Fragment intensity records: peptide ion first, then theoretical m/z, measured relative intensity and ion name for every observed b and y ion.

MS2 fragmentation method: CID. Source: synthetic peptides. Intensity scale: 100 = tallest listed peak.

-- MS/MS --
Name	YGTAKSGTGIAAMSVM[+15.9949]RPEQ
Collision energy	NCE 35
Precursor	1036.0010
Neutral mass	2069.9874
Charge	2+
373.1718, 10.0 y3 | 521.2719, 10.0 b5 | 529.2729, 20.0 y4 | 608.3038, 20.0 b6 | 676.3083, 30.0 y5 | 766.3730, 30.0 b8 | 775.3767, 20.0 y6 | 839.9162, 40.0 y16²⁺ |
849.9188, 30.0 b17²⁺ | 862.4088, 60.0 y7 | 875.4348, 30.0 y17²⁺ | 925.9586, 30.0 y18²⁺ | 936.4785, 50.0 b10 | 954.4693, 20.0 y19²⁺ | 962.9664, 100.0 b19²⁺ | 993.4492, 50.0 y8 |
1007.5156, 50.0 b11 | 1064.4863, 60.0 y9 | 1078.5527, 30.0 b12 | 1135.5234, 100.0 y10 | 1209.5933, 50.0 b13 | 1248.6075, 20.0 y11 | 1296.6252, 10.0 b14 | 1305.6290, 70.0 y12 |
1395.6937, 20.0 b15 | 1406.6766, 20.0 y13 | 1463.6981, 60.0 y14 | 1542.7291, 10.0 b16 | 1550.7301, 100.0 y15 | 1698.8302, 20.0 b17

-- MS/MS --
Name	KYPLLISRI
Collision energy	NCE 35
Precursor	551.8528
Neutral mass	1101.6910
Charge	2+
288.2030, 1.0 y2 | 292.1656, 18.0 b2 | 375.2350, 5.0 y3 | 406.2737, 21.0 y7²⁺ | 486.3055, 18.0 b8²⁺ | 488.3191, 56.0 y4 | 502.3024, 2.0 b4 | 601.4032, 10.0 y5 |
615.3865, 3.0 b5 | 714.4872, 5.0 y6 | 728.4705, 2.0 b6 | 811.5400, 100.0 y7 | 974.6033, 16.0 y8

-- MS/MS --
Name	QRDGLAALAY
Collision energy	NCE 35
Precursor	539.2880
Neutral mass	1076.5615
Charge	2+
182.0812, 13.0 y1 | 253.1183, 24.0 y2 | 285.1670, 1.0 b2 | 356.6905, 3.0 b7²⁺ | 366.2024, 6.0 y3 | 400.1939, 2.0 b3 | 413.2325, 41.0 b8²⁺ | 437.2395, 4.0 y4 |
448.7511, 100.0 b9²⁺ | 457.2154, 1.0 b4 | 508.2766, 3.0 y5 | 570.2994, 3.0 b5 | 641.3365, 7.0 b6 | 712.3737, 15.0 b7 | 825.4577, 39.0 b8 | 896.4948, 16.0 b9

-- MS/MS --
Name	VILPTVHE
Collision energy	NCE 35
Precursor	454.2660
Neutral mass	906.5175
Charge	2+
213.1598, 56.0 b2 | 291.6477, 1.0 y5²⁺ | 326.2438, 33.0 b3 | 348.1898, 27.0 y6²⁺ | 380.7394, 1.0 b7²⁺ | 404.7318, 1.0 y7²⁺ | 485.2354, 1.0 y4 | 582.2882, 85.0 y5 |
695.3723, 100.0 y6 | 808.4564, 2.0 y7

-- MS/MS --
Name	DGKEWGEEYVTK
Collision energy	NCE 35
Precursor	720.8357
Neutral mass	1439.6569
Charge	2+
248.1605, 17.7 y2 | 301.1506, 8.2 b3 | 347.2289, 9.4 y3 | 384.6924, 1.2 y6²⁺ | 413.2031, 7.1 y7²⁺ | 430.1932, 36.5 b4 | 466.1932, 1.2 b8²⁺ | 510.2922, 22.4 y4 |
547.7249, 3.5 b9²⁺ | 570.7640, 11.8 y9²⁺ | 597.2591, 1.2 b10²⁺ | 616.2725, 29.4 b5 | 634.8115, 31.8 y10²⁺ | 639.3348, 21.2 y5 | 647.7830, 9.4 b11²⁺ | 663.3223, 100.0 y11²⁺ |
673.2940, 5.9 b6 | 768.3774, 10.6 y6 | 802.3366, 8.2 b7 | 825.3989, 75.3 y7 | 931.3792, 10.6 b8 | 1011.4782, 97.7 y8 | 1094.4425, 10.6 b9 | 1140.5208, 58.8 y9 |
1193.5110, 29.4 b10 | 1294.5586, 14.1 b11

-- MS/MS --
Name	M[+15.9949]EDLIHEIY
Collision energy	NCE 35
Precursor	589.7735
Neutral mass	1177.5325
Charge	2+
182.0812, 22.0 y1 | 277.0853, 5.0 b2 | 295.1652, 5.0 y2 | 378.1733, 2.0 b6²⁺ | 392.1122, 7.0 b3 | 424.2078, 4.0 y3 | 442.6945, 53.0 b7²⁺ | 451.7346, 1.0 y7²⁺ |
499.2366, 100.0 b8²⁺ | 505.1963, 11.0 b4 | 516.2559, 1.0 y8²⁺ | 561.2667, 30.0 y4 | 618.2803, 7.0 b5 | 674.3508, 12.0 y5 | 755.3392, 8.0 b6 | 787.4349, 5.0 y6 |
884.3818, 32.0 b7 | 902.4618, 12.0 y7 | 997.4659, 70.0 b8 | 1031.5044, 1.0 y8

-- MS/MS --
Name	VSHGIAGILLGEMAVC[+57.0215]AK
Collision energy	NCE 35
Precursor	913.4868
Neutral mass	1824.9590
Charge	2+
324.1666, 6.0 b3 | 378.1806, 16.0 y3 | 381.1881, 6.0 b4 | 477.2490, 19.0 y4 | 481.2951, 2.0 b10²⁺ | 494.2722, 24.0 b5 | 509.8058, 3.0 b11²⁺ | 546.2830, 2.0 y10²⁺ |
548.2861, 14.0 y5 | 565.3093, 25.0 b6 | 574.3271, 5.0 b12²⁺ | 602.8251, 11.0 y11²⁺ | 622.3307, 16.0 b7 | 631.3358, 4.0 y12²⁺ | 639.8474, 5.0 b13²⁺ | 666.8544, 6.0 y13²⁺ |
675.3659, 5.0 b14²⁺ | 679.3266, 16.0 y6 | 723.3964, 3.0 y14²⁺ | 724.9001, 7.0 b15²⁺ | 735.4148, 48.0 b8 | 751.9071, 5.0 y15²⁺ | 804.9155, 14.0 b16²⁺ | 808.3692, 18.0 y7 |
820.4366, 100.0 y16²⁺ | 840.4340, 17.0 b17²⁺ | 848.4988, 85.0 b9 | 863.9526, 22.0 y17²⁺ | 865.3906, 99.0 y8 | 961.5829, 65.0 b10 | 978.4747, 50.0 y9 | 1018.6044, 20.0 b11 |
1091.5587, 64.0 y10 | 1147.6470, 14.0 b12 | 1204.6428, 16.0 y11 | 1261.6643, 66.0 y12 | 1278.6875, 8.0 b13 | 1332.7014, 59.0 y13 | 1349.7246, 18.0 b14 | 1445.7855, 11.0 y14 |
1448.7930, 21.0 b15 | 1502.8069, 25.0 y15 | 1608.8236, 5.0 b16 | 1679.8607, 5.0 b17